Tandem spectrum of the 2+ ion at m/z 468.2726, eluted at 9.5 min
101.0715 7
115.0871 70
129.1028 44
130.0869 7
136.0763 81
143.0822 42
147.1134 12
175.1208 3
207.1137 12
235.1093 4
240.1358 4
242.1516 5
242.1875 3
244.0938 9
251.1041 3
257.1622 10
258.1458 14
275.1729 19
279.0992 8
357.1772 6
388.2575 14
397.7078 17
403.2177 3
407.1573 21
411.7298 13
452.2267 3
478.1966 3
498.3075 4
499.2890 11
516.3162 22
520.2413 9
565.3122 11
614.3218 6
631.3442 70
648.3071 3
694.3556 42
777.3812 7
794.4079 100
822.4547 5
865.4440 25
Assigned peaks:
ion	m/z
y1	175.1208
y3	452.2267
y4	565.3122
y5	694.3556
y6	822.4547
y6^2	411.7298
b2	242.1875
y6-17^2	403.2177
internal ELN	357.1772
internal ELNY	520.2413
immonium Y	136.0763
Match: LKELNYR
Posterior probability: 0.90
Modified residues: none | Formula: C42H70N12O12 | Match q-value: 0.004 | Protein's organism: Acididesulfobacillus acetoxydans | Observed mass: 934.531 Da
Likely interfering peptide: AAYDQIQK (2+, m/z 468.75): b2 143.0822, y1 147.1134, y2 275.1729, y3 388.2575, y4 516.3162, y5 631.3442, y6 794.4079, y7 865.4440

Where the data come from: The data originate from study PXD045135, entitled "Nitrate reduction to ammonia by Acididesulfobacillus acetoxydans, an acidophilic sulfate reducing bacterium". Derived from Acididesulfobacillus acetoxydans. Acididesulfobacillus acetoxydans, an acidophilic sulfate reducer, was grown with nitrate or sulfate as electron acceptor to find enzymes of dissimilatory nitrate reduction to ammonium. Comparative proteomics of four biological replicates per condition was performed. Conditions of this sample: strain: DSM 29876; material: cells; medium: anoxic basal medium with glycerol and yeast extract; time: mid-exponential phase; treatment: nitrate as electron acceptor (20 mM nitrate). The digesting enzyme was trypsin. The instrument was Orbitrap Exploris 480, and the fragmentation method was HCD.